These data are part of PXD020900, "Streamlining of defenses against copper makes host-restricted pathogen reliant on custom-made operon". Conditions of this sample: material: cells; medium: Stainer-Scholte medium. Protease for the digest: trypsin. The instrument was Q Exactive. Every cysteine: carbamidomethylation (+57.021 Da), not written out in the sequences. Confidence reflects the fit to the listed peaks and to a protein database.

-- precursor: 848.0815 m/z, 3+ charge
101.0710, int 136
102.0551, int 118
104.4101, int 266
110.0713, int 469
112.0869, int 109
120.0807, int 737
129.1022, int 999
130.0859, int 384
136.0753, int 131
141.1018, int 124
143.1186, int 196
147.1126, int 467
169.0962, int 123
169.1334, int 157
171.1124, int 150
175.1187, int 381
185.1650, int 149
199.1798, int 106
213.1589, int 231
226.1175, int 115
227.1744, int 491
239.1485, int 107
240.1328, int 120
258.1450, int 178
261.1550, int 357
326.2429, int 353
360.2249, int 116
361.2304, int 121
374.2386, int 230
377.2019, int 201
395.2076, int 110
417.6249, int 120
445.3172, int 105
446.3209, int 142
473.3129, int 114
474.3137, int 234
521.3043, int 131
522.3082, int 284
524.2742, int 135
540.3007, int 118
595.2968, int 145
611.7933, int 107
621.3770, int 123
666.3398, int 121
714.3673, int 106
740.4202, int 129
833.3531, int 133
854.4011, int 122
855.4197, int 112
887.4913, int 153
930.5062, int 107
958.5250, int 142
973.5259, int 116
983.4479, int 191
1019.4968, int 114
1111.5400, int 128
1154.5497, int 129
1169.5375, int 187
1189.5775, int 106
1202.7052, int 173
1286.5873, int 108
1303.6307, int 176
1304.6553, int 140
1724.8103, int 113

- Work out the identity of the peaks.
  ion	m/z
y1	147.1126
y3	377.2019
y4	524.2742
y5	595.2968
y6	666.3398
y8	854.4011
y9	983.4479
y10	1111.5400
b4	540.3007
b6	740.4202
b7	887.4913
b8	958.5250
b11	1303.6307
y1-H2O	129.1022
y1-NH3	130.0859
y2-H2O	258.1450
y11-NH3²⁺	611.7933
b2-NH3	239.1485
b2-NH3²⁺	120.0807
b21-H2O²⁺	1189.5775
Q immonium	101.0710
E immonium	102.0551
H immonium	110.0713
R-NH3 immonium	112.0869

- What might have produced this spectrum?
  RVFHSLFATEDQKEGMAAFTEK (99%)

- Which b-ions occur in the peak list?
  b4, b6, b7, b8 and b11.

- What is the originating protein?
  Enoyl-CoA hydratase/isomerase family protein (L490_4440, A0ABR4RLN0), residues 229 to 250.